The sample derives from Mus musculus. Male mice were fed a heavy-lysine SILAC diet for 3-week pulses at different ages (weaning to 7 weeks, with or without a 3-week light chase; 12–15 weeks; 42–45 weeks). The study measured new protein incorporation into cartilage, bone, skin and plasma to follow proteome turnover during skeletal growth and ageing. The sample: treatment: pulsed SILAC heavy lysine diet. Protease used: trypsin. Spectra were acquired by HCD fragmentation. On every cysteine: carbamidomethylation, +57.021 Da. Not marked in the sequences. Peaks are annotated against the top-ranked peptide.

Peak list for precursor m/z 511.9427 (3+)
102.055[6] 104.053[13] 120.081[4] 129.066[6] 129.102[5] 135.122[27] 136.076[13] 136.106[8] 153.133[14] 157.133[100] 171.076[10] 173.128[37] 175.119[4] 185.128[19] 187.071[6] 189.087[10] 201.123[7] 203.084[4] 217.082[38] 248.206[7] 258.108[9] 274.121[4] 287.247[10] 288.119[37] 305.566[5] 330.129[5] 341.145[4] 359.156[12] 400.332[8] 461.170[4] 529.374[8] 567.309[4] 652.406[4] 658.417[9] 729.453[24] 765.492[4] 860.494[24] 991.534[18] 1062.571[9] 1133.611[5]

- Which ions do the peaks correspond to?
  153.133 is y1 +K(+6), 287.247 is y2 +K(+6), 400.332 is y3 +L, 529.374 is y4 +E, 658.417 is y5 +E, 729.453 is y6 +A, 860.494 is y7 +M, 991.534 is y8 +M, 1062.571 is y9 +A, 1133.611 is y10 +A, 567.309 is y10++, 185.128 is b2 +AI, 135.122 is y1-H2O, 136.106 is y1-NH3, 157.133 is a2, 187.071 is int. DA, 189.087 is int. TD-CO, 203.084 is int. AM, 217.082 is int. TD, 248.206 is int. LK(+6), 258.108 is int. DAA, 274.121 is int. AAM, 288.119 is int. TDA, 330.129 is int. AEE, 359.156 is int. TDAA, 461.170 is int. MAEE, 102.055 is Imm-E, 104.053 is Imm-M

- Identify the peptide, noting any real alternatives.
  AITDAAMMAEELK(+6)K(+6) (prob. 90%)

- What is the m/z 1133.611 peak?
  m/z 1133.611 corresponds to y10, i.e. the last 10 residues (AAMMAEELKK), charge 1+.

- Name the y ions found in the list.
  y1, y2, y3, y4, y5, y6, y7, y8, y9 and y10.

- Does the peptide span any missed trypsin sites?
  It has none.